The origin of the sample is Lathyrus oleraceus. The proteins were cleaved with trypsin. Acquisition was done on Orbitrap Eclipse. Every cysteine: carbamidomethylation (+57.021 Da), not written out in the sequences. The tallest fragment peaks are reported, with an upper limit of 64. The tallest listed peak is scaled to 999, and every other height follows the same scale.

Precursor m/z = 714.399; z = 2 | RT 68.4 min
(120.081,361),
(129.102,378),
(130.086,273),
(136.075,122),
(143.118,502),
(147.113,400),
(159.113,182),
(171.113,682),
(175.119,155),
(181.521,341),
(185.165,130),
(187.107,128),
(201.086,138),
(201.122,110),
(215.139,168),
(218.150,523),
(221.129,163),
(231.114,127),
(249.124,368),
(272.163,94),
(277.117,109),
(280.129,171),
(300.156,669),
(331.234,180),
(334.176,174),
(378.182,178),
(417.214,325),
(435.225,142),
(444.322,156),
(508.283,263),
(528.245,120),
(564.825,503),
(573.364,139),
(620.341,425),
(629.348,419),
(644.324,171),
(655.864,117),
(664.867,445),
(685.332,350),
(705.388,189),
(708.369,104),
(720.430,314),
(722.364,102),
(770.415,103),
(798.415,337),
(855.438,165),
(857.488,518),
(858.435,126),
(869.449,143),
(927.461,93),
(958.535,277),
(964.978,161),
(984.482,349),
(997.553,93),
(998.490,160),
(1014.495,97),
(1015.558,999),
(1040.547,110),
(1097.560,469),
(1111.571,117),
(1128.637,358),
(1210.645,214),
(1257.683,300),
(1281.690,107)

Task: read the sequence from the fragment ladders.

The neutral mass is 1426.783 Da for the 2+ precursor at m/z 714.399.

y ladder (C-terminus first), start = water + proton (19.018):
y1 147.113: +128.095 = K
y2 218.150: +71.037 = A
y3 331.234: +113.084 = L/I
y4 444.322: +113.088 = L/I
y5 573.364: +129.042 = E
y6 720.430: +147.066 = F
y7 857.488: +137.058 = H
y8 958.535: +101.047 = T
y9 1015.558: +57.023 = G
y10 1128.637: +113.079 = L/I
y11 1257.683: +129.046 = E
Beyond the last y ion, up to the whole peptide (MH+): 170.11 = possibly A + V, or G + L/I (order not shown)

b series, read from the N-terminus, beginning at a proton (1.007):
b2 171.113: +170.106 = possibly A + V, or G + L/I (order not shown)
b3 300.156: +129.043 = E
b? 708.369: +408.213 = a gap, left open
b? 855.438: +147.069 = F
b? 984.482: +129.044 = E
b? 1097.560: +113.078 = L/I
b? 1210.645: +113.085 = L/I
b? 1281.690: +71.045 = A
Spacing between the final b ion and MH+ minus water: 128.09 = K

Together the steps give <170.106>ELGTHFELLAK, with each open stretch written as its mass. Each L may be isoleucine.

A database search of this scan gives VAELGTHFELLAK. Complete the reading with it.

VA accounts for the 170.106 gap (calc. 170.106).
Its calculated mass is 1426.782 Da, and the precursor gives 1426.783.

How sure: 99%
Fragment annotation:
1015.558: y9
171.113: b2
300.156: b3
218.150: y2
857.488: y7
564.825: y10 2+
143.118: a2
1097.560: b10
664.867: y12 2+
620.341: y11-H2O 2+
629.348: y11 2+
147.113: y1
129.102: y1-H2O
249.124: internal FE-CO
120.081: immonium F
1128.637: y10
984.482: b9
720.430: y6
1257.683: y11
958.535: y8
130.086: y1-NH3
508.283: y9 2+
1210.645: b11
705.388: parent-H2O 2+
331.234: y3
855.438: b8
444.322: y4
573.364: y5
201.086: internal AE
655.864: y12-H2O 2+
201.122: y2-NH3
277.117: internal FE
1281.690: b12
708.369: b7
272.163: a3
997.553: y9-H2O